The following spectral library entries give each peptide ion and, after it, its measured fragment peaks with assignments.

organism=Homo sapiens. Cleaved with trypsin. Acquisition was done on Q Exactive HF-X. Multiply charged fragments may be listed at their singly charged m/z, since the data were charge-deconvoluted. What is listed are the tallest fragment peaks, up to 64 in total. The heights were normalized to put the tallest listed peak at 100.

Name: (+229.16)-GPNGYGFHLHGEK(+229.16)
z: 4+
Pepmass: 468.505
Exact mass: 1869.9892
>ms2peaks
110.068|4
110.071|100 Imm-H
113.252|4
120.081|39 Imm-F
136.062|53
136.076|77 Imm-Y
152.057|19
162.907|4
170.120|13
175.119|9
178.628|12
184.118|12
188.613|4
193.097|5
214.146|21
214.154|59
223.156|8 HL-CO internal
230.170|59 cleaved tag
248.180|11
251.150|15 HL internal
275.060|5
282.497|4
287.191|47 b1
311.221|4
324.145|13
342.156|22 GFH internal
350.203|6 y4^2
367.229|8
373.091|5
376.275|33 y1
379.328|5
401.234|16
401.270|5
406.146|9
406.172|14
454.790|13
470.291|7 a3
475.275|7 y6^2
475.775|14
498.286|7 b3
520.308|11
521.838|5
529.294|7
548.301|9
555.308|35 b4
562.339|34 y3
568.473|5
577.820|11
648.347|9
649.291|7
699.398|34 y4
720.329|8
775.399|5 b6
812.482|12 y5
940.377|6
958.928|6
1057.887|5
1236.215|6
1247.829|25
1283.601|6
1293.842|5
1403.954|71
1481.809|6
1633.760|5
END
How sure: confident

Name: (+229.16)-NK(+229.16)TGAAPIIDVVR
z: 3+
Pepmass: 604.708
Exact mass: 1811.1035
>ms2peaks
110.071|23
112.087|4 Imm-R-NH3
115.087|3
119.049|3
120.081|11
136.076|90
158.093|9 y1-NH3
175.119|44 y1
176.160|3
177.102|3
183.149|7
211.144|7
213.095|7
223.108|7
230.170|31 cleaved tag
257.161|7 y2-NH3
289.162|3
321.126|3
329.157|3
337.241|5
344.213|4 b1
346.184|17
351.239|5 b2^2
373.256|40 y3
376.276|8
407.156|5
439.255|8 PIID internal
459.267|18
488.283|3 y4
504.334|7
570.299|8
587.327|10
601.366|7 y5
617.419|5
714.451|4 y6
772.450|4
774.525|5 a3
802.519|4 b3
811.504|20 y7
843.489|6
844.425|6
859.541|11 b4
869.296|3
882.541|6 y8
902.583|23 a5
930.578|31 b5
973.619|17 a6
1001.615|54 b6
1010.600|8 y10
1098.668|12 b7
1111.648|7 y11
1183.757|7 a8
1211.753|27 b8
1282.736|5
1439.864|45 b10
1468.906|4 y12
1495.860|5
1497.852|4
1503.870|6
1582.950|7
1636.963|5
1654.986|86
1768.090|3
1812.113|100 parent
END
How sure: confident

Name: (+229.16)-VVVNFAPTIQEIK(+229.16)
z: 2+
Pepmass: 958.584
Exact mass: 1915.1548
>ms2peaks
102.055|3 Imm-E
110.071|7
120.081|8 Imm-F
136.076|7
159.092|3
173.150|7
175.119|17
175.156|6
181.097|3 PT-H2O internal
186.153|3
188.160|5
199.108|4 PT internal
230.170|100 cleaved tag
246.156|8
248.181|4
258.109|4 QE internal
262.119|3 NF internal
301.244|32 a1
312.189|3 PTI internal
329.238|68 b1
331.217|6
359.212|5
371.192|3 IQE internal
376.276|43 y1
400.276|5
400.312|6 a2
428.307|57 b2
440.250|3 PTIQ internal
460.260|4
473.328|11
489.360|21 y2
499.380|5 a3
527.375|30 b3
569.294|5 PTIQE internal
573.344|4
613.423|5 a4
618.402|13 y3
641.418|37 b4
644.381|8
659.392|7
727.355|6
729.432|4 y4-NH3
743.452|4
746.460|16 y4
760.492|14 a5
772.478|4
788.487|34 b5
831.529|3 a6
842.496|4 b6-NH3
857.492|4
859.524|40 b6
914.487|7
1039.624|5
1057.644|57
1128.683|14 y8
1275.751|9 y9
1389.794|12 y10
1488.861|8 y11
1495.832|3
1521.810|12
1587.936|5 y12
1760.041|15
1899.134|8
2718.376|4
END
How sure: confident

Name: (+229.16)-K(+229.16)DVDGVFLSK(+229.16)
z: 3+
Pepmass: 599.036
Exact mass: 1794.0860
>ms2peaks
102.055|4
110.071|22
120.081|21 Imm-F
133.043|4
136.076|7
155.118|3
158.136|3
173.150|4
175.119|13
176.160|5
186.153|3
188.160|4
219.147|4
222.157|3
230.170|61 cleaved tag
233.165|6
244.093|4
246.127|14
248.181|11
255.145|4
272.171|3
306.180|8
309.189|4
376.275|36 y1
433.298|4
463.308|57 y2
475.344|7
545.326|5
548.337|5
559.433|4 a1
576.392|29 y3
587.427|7 b1
612.404|6
630.470|8
702.454|77 b2
723.461|29 y4
759.423|10
762.430|7
801.523|6 b3
818.548|4
844.566|8
879.550|23 y6
916.551|100 b4
924.479|4
945.577|5 a5
973.572|73 b5
994.577|5 y7
1026.635|3
1044.646|65 a6
1072.641|52 b6
1093.646|6 y8
1191.715|14 a7
1198.693|7
1219.709|36 b7
1332.793|9 b8
1480.835|8
1486.854|5
1513.803|4
1565.926|3
1620.948|4
1637.969|43
1640.976|29
1777.080|4
1796.097|87
END
How sure: confident